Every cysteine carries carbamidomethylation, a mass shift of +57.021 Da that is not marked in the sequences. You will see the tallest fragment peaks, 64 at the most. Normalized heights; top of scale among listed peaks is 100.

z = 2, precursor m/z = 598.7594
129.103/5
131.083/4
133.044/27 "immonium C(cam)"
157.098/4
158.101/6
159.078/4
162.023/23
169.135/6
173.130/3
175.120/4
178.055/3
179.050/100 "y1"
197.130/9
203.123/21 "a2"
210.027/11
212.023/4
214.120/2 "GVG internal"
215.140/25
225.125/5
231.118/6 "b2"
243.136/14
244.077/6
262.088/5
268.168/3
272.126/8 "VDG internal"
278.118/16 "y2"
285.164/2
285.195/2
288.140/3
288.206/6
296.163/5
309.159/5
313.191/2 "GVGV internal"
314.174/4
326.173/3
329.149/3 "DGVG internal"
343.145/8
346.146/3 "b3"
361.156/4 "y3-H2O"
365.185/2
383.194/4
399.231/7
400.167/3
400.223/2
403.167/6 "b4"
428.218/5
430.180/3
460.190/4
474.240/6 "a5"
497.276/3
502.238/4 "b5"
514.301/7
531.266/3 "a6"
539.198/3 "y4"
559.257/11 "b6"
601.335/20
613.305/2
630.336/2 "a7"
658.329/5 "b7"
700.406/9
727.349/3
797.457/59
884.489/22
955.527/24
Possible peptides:
1) MVDGVGVCTVC (99%)
Formula: C47H81N13O17S3
Intensity explained: 39%
Bonds covered: 8 of 10
Source protein: Protein purity of essence (LOC113494523, A0A7E5VK81)
Residues: 1764-1774
Neutral mass: 1195.504 Da

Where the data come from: Proteins were proteolysed with trypsin. Acquisition details: instrument Orbitrap Exploris 480, fragmentation HCD.